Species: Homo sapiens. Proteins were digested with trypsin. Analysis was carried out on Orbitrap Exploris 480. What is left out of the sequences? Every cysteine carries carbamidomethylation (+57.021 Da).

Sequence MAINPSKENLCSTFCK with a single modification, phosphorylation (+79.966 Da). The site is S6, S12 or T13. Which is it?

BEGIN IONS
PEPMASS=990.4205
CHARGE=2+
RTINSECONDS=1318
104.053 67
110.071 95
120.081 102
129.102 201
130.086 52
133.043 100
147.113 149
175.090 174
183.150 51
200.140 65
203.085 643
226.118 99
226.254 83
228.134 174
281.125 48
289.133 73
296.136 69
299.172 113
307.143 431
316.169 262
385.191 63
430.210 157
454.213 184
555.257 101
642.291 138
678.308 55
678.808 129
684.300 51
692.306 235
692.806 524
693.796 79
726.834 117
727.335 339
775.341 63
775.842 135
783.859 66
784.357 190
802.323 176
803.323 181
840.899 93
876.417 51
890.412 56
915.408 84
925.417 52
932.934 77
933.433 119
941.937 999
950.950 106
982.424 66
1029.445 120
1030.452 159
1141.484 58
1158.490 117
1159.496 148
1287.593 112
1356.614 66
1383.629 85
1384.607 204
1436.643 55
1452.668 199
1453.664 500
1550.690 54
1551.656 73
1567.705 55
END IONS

site: S6 | peptide: MAINPS(ph)KENLCSTFCK. When tested against y5 at 642.291, y6 at 802.323 and y8 at 1029.445, the placement at S6 holds and the placement at S12 does not. y5 at 642.291, y6 at 802.323 and y8 at 1029.445 can be matched with the modification on S6, but not with it on T13.

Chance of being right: 0.99
Identified fragments:
147.11  y1
307.14  y2
454.21  y3
555.26  y4
642.29  y5
802.32  y6
915.41  y7
1029.45  y8
1158.49  y9
203.09  b2
316.17  b3
430.21  b4
129.10  y1-H2O
130.09  y1-NH3
289.13  y2-H2O
678.31  y11-H3PO4^2+
1452.67  y12-H3PO4
726.83  y12-H3PO4^2+
783.86  y13-H3PO4^2+
175.09  a2
299.17  AIN internal
104.05  M immonium
120.08  F immonium
133.04  C(cam) immonium
803.32  y6 13C
1159.50  y9 13C